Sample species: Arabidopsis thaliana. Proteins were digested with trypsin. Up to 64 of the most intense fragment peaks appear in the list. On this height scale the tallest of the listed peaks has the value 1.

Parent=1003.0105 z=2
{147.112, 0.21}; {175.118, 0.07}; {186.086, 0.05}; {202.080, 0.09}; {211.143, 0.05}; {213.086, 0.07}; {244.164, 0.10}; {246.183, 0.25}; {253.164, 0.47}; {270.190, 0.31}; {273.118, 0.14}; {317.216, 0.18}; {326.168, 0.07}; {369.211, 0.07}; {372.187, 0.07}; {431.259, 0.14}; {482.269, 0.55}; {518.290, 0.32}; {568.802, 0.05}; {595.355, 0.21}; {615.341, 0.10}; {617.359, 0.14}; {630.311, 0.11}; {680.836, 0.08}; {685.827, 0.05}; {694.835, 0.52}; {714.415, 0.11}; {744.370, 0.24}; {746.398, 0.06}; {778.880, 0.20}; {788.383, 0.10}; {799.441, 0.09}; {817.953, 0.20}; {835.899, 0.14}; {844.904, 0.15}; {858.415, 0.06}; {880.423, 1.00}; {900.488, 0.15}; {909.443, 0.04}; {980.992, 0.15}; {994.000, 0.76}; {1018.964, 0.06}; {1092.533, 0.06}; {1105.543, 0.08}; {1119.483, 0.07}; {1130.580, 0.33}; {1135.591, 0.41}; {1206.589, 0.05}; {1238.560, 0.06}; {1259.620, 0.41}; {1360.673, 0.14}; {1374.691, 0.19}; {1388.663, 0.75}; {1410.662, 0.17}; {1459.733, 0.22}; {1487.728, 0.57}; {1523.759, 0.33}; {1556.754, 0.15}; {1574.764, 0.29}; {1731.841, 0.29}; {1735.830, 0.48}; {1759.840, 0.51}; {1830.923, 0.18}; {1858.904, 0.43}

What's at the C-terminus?
Lysine, K.

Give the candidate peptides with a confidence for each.
LRPDIFGTTEEEVSNAVK (firm, 99%)

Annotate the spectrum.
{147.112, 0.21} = y1; {175.118, 0.07} = none; {186.086, 0.05} = int(NA); {202.080, 0.09} = int(SN); {211.143, 0.05} = none; {213.086, 0.07} = int(PD); {244.164, 0.10} = none; {246.183, 0.25} = y2; {253.164, 0.47} = b2-NH3; {270.190, 0.31} = b2; {273.118, 0.14} = int(SNA); {317.216, 0.18} = y3; {326.168, 0.07} = int(PDI); {369.211, 0.07} = none; {372.187, 0.07} = int(VSNA); {431.259, 0.14} = y4; {482.269, 0.55} = b4; {518.290, 0.32} = y5; {568.802, 0.05} = none; {595.355, 0.21} = b5; {615.341, 0.10} = none; {617.359, 0.14} = y6; {630.311, 0.11} = b11^2+; {680.836, 0.08} = none; {685.827, 0.05} = b12-H2O^2+; {694.835, 0.52} = b12^2+; {714.415, 0.11} = none; {744.370, 0.24} = b13^2+; {746.398, 0.06} = y7; {778.880, 0.20} = b14-H2O^2+; {788.383, 0.10} = none; {799.441, 0.09} = b7; {817.953, 0.20} = none; {835.899, 0.14} = b15-H2O^2+; {844.904, 0.15} = b15^2+; {858.415, 0.06} = y8-NH3; {880.423, 1.00} = b16^2+; {900.488, 0.15} = b8; {909.443, 0.04} = none; {980.992, 0.15} = none; {994.000, 0.76} = precursor-H2O^2+; {1018.964, 0.06} = none; {1092.533, 0.06} = none; {1105.543, 0.08} = none; {1119.483, 0.07} = none; {1130.580, 0.33} = b10; {1135.591, 0.41} = none; {1206.589, 0.05} = y11; {1238.560, 0.06} = none; {1259.620, 0.41} = b11; {1360.673, 0.14} = a12; {1374.691, 0.19} = none; {1388.663, 0.75} = b12; {1410.662, 0.17} = y13; {1459.733, 0.22} = a13; {1487.728, 0.57} = b13; {1523.759, 0.33} = y14; {1556.754, 0.15} = b14-H2O; {1574.764, 0.29} = b14; {1731.841, 0.29} = a16; {1735.830, 0.48} = y16; {1759.840, 0.51} = b16; {1830.923, 0.18} = a17; {1858.904, 0.43} = b17

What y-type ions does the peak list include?
y1, y2, y3, y4, y5, y6, y7, y11, y13, y14 and y16.

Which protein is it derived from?
Probable splicing factor 3A subunit 1 (At1g14650, Q8RXF1), residues 471 to 488; number of other genes with the same peptide: 5.